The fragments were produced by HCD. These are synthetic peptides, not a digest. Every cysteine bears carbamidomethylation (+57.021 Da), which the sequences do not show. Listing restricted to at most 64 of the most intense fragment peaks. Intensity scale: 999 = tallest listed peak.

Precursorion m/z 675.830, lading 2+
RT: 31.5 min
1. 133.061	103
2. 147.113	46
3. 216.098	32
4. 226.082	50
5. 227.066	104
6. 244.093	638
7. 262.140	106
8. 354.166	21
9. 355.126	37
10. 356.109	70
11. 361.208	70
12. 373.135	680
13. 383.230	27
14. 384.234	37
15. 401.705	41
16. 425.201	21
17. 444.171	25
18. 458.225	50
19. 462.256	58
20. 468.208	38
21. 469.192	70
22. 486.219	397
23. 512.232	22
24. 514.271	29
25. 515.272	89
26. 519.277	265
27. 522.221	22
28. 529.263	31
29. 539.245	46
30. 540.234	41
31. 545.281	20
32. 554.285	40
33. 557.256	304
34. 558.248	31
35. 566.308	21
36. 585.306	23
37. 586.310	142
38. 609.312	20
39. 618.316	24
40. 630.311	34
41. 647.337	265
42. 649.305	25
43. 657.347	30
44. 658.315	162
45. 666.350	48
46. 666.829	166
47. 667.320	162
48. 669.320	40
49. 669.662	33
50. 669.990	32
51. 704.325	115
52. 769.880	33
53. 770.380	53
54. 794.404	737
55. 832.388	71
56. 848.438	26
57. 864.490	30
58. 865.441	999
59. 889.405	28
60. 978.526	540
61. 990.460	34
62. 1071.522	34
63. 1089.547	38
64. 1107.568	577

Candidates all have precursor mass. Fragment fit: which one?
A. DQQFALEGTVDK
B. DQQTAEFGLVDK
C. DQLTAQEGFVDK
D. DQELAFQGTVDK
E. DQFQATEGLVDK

D, DQELAFQGTVDK.

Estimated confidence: 0.99
Ions assigned: 865.441 is y8+ | 794.404 is y7+ | 373.135 is b3+ | 244.093 is b2+ | 1107.568 is y10+ | 978.526 is y9+ | 486.219 is b4+ | 557.256 is b5+ | 519.277 is y5+ | 647.337 is y6+ | 666.829 is parent-H2O++ | 667.320 is parent-NH3++ | 704.325 is b6+ | 262.140 is y2+ | 227.066 is b2-NH3+ | 832.388 is b7+ | 356.109 is b3-NH3+ | 361.208 is y3+ | 469.192 is b4-NH3+ | 462.256 is y4+ | 458.225 is a4+ | 226.082 is b2-H2O+ | 539.245 is b5-H2O+ | 147.113 is y1+ | 540.234 is b5-NH3+ | 554.285 is y10++ | 468.208 is b4-H2O+ | 1089.547 is y10-H2O+ | 355.126 is b3-H2O+ | 630.311 is y6-NH3+ | 990.460 is b9+ | 216.098 is a2+ | 529.263 is a5+ | 889.405 is b8+ | 618.316 is y11++ | 545.281 is y10-H2O++ | 609.312 is y11-H2O++